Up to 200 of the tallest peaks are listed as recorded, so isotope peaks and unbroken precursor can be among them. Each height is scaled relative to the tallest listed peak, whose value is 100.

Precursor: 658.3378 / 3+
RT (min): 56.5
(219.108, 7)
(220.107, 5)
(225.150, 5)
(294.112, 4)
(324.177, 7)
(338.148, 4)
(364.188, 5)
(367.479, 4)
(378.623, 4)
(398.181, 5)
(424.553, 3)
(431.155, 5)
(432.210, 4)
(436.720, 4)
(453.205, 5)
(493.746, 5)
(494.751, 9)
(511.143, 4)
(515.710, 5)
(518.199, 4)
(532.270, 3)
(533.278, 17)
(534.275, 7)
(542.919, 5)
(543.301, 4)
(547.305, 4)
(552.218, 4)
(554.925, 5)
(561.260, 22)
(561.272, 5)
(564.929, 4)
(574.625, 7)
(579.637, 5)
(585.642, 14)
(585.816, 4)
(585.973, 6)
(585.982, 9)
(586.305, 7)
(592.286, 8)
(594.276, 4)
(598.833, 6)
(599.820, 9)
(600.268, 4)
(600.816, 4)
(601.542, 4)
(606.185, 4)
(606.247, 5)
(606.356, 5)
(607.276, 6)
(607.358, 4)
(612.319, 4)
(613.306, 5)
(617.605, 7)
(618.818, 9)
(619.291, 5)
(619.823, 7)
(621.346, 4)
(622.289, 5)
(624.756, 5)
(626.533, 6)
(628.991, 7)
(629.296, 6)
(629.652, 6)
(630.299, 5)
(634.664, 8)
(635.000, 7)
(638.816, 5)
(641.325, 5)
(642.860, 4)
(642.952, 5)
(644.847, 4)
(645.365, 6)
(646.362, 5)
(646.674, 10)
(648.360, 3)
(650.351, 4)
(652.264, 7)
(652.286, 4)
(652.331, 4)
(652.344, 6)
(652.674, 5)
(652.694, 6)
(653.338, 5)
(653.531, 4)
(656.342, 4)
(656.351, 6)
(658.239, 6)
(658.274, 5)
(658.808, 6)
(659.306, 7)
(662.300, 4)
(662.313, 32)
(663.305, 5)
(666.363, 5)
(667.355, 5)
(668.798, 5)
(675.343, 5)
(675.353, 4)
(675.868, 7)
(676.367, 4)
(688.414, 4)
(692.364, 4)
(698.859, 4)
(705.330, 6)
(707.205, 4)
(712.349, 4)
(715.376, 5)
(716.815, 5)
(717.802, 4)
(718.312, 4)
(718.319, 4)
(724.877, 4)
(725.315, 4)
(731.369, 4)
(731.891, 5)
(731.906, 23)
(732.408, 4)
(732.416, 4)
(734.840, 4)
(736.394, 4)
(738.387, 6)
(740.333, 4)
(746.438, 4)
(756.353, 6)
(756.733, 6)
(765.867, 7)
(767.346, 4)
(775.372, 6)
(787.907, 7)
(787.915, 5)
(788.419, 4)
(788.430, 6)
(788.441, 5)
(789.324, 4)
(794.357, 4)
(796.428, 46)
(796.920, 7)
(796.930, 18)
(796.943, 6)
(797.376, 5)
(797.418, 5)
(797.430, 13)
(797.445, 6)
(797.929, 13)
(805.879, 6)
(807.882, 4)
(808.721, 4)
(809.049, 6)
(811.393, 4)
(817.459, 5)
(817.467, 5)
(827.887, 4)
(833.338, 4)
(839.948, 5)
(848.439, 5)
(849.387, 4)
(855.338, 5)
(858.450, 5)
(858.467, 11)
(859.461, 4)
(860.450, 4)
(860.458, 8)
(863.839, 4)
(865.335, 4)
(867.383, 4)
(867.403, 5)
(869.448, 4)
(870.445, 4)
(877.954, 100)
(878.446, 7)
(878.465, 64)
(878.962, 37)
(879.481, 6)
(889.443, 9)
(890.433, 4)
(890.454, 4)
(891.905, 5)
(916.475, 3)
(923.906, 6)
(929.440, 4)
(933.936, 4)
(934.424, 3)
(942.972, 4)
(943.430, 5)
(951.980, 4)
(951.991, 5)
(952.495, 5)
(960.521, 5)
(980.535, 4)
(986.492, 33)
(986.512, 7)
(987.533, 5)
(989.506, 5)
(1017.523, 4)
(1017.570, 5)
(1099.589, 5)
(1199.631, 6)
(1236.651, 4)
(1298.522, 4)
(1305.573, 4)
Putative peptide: AFYEILHLPNLTEEQR
Probability correct: 0.99
Modifications: none | Molecular formula: C90H137N23O27 | Calculated mass: 1972.0054 Da | Precursor error: -7.0 ppm | Observed mass: 1971.992 Da | Residues whose order the peaks leave open: E13-R16
Peaks accounted for: y4+ 561.260, y5+ 662.313, y7+ 889.443, y8+ 986.492, y8++ 493.746, y9+ 1099.589, y10+ 1236.651, y10++ 618.818, y11++ 675.353, y12++ 731.906, y13++ 796.428, y14++ 877.954, y14+++ 585.642, y15+++ 634.664, b8+ 987.533, b10++ 599.820, b11++ 656.351, y11-H2O++ 666.363, y13-NH3++ 787.915, y14-NH3++ 869.448, y15-NH3++ 942.972, p-H2O+++ 652.344, y14+++ iso1 585.973, y14+++ iso1 585.982, y14+++ iso2 586.305, y15+++ iso1 635.000, p-H2O+++ iso1 652.674, y12++ iso1 732.408, y13-NH3++ iso1 788.419, y13++ iso1 796.930, y7+ iso1 890.454

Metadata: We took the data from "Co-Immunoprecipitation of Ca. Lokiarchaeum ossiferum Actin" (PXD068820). The sample was sourced from Candidatus Lokiarchaeum ossiferum. Sample conditions: material: formaldehyde-crosslinked cell lysate; treatment: anti-Lokiactin antibody pull-down; extract: immunoprecipitation, on-bead digest. The proteins were cleaved with trypsin. Acquisition was done on timsTOF HT.